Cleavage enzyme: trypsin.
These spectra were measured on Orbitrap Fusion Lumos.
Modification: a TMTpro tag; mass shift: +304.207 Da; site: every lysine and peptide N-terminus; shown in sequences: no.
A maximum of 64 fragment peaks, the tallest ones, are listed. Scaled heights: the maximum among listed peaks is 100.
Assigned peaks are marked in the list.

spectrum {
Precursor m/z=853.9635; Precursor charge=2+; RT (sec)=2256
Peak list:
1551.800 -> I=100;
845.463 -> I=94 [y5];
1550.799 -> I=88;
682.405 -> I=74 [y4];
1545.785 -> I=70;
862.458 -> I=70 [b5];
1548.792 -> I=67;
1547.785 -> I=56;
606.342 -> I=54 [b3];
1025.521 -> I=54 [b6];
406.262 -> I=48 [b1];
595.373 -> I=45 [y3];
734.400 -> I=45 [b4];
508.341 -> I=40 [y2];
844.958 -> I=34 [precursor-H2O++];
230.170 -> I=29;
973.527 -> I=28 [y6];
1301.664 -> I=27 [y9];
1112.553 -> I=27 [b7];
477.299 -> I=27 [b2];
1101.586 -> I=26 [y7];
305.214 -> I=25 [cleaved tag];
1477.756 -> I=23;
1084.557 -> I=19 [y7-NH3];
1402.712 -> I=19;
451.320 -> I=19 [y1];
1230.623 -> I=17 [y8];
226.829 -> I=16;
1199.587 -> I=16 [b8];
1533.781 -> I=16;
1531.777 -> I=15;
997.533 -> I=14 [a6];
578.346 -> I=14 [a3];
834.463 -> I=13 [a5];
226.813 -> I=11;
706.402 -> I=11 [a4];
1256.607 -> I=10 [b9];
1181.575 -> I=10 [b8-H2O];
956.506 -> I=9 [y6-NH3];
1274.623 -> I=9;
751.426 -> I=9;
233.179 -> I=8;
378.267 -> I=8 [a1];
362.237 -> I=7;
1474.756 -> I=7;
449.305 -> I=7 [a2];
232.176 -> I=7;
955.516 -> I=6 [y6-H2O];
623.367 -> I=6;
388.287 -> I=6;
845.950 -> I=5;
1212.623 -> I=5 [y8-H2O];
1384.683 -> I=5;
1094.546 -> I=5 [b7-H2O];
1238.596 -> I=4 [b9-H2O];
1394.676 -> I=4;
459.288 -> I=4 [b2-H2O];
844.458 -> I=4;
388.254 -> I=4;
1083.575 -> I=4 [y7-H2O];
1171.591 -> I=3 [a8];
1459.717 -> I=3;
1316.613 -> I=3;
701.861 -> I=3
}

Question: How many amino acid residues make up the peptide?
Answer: It contains 10 residues.

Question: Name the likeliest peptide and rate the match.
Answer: TAEQQYSSGK - 99%